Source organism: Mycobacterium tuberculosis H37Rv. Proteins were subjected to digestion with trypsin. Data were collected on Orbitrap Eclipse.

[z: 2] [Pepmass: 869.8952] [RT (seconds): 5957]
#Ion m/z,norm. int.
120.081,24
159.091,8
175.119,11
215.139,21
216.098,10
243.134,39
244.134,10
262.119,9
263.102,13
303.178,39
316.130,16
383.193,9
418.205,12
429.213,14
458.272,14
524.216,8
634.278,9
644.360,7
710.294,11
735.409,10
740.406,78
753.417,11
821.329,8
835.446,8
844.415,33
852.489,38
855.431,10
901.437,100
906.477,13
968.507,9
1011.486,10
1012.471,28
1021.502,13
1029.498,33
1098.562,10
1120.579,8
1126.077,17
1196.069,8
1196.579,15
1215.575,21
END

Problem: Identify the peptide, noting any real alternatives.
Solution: FDFNWQGPLTDDQR
ID confidence: confident
Competing matches: none in contention

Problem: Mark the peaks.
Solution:
120.08	imm. F
159.09	imm. W
175.12	y1+
215.14	int(LT)
262.12	int(FN)
263.10	b2+
303.18	y2+
418.21	y3+
524.22	b4+
634.28	y5+
710.29	b5+
821.33	b6-NH3+
844.42	y7+
901.44	y8+
1011.49	y9-H2O+
1012.47	y9-NH3+
1029.50	y9+
1215.58	y10+

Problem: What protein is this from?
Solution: Alanine--tRNA ligase (alaS, P9WFW7), residues 616 to 629.